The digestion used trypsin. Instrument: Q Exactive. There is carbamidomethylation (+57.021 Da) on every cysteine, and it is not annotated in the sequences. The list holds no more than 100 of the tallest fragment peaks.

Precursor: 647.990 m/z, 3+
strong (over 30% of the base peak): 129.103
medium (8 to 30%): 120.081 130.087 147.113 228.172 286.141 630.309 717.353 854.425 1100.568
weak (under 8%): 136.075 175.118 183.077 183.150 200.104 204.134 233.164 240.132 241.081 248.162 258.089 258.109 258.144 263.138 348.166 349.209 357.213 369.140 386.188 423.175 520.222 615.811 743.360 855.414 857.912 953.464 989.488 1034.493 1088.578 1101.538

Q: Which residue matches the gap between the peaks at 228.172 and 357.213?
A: The difference is 129.041, which corresponds to glutamate (E), residue mass 129.043.

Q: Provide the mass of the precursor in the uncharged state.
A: Applying (m/z − 1.00728) × 3 yields 1940.948 Da.

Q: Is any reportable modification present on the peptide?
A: Negative.

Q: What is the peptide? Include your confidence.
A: VKEEQEVFVHSGPNSQK (0.99)

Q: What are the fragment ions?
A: 129.103 -> y1-H2O, 717.353 -> y7, 630.309 -> y6, 147.113 -> y1, 854.425 -> y8, 120.081 -> Imm-F, 228.172 -> b2, 130.087 -> y1-NH3, 1100.568 -> y10, 953.464 -> y9, 357.213 -> b3, 258.144 -> y2-NH3, 989.488 -> b8, 743.360 -> b6, 1088.578 -> b9, 857.912 -> y15²⁺

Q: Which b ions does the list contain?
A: b2, b3, b6, b8 and b9.

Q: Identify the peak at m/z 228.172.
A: The peak at m/z 228.172 belongs to b2, i.e. the first 2 residues (VK), charge 1+.

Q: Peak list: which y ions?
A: y1, y6, y7, y8, y9, y10 and y15.

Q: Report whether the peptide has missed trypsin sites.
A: 1 skipped, after K2.